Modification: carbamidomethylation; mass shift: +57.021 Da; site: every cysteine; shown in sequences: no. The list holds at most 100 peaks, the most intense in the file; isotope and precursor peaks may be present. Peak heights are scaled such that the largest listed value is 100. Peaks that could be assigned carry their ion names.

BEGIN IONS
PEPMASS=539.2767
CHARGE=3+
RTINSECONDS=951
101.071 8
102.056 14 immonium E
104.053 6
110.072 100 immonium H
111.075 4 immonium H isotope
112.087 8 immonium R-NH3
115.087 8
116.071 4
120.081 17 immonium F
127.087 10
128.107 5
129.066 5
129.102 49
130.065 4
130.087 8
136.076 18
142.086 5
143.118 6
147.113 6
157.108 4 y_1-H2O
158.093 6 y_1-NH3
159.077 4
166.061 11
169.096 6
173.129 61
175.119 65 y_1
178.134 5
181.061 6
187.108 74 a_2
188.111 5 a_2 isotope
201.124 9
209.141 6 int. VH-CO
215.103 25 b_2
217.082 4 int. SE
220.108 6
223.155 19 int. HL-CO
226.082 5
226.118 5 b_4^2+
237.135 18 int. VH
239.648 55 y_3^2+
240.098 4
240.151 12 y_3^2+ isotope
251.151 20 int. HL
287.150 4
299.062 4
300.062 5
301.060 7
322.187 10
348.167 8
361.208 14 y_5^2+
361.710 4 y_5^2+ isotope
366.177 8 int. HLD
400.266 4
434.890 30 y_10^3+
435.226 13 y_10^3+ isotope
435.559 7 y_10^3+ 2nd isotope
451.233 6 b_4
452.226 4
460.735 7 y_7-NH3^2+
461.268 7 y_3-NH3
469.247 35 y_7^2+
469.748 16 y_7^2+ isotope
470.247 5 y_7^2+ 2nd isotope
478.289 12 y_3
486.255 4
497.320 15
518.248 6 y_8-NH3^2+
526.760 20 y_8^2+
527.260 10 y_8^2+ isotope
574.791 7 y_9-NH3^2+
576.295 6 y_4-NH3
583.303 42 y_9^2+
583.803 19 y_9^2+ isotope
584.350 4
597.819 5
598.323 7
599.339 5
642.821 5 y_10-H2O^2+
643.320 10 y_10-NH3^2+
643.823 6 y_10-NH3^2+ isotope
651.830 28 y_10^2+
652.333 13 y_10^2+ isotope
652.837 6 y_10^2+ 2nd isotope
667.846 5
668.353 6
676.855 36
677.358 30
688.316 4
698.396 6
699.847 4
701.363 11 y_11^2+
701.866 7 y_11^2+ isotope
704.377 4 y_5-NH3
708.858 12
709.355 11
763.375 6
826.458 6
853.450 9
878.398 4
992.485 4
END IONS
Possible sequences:
* DVVHLDSEKDFRR (0.99)
Formula: C69H110N22O23 | Calculated mass: 1614.8114 Da | Cleavages seen: 8 of 12 | Protein: Protein disulfide-isomerase A5 (PDIA5, Q14554) | Position in protein: 152-164 | Taxon: Homo sapiens | Observed mass: 1614.808 Da | Residues whose order the peaks leave open: D1-V2, S7-E8, K9-D10, F11-R12

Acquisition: Sample species: Homo sapiens. Sample details: material: fibroblast cells; treatment: interleukin 1-beta; extract: nuclear protein fraction; method: data-dependent LC-MS/MS, Q Exactive, label-free. Proteolytic enzyme: trypsin. Fragmentation type: HCD.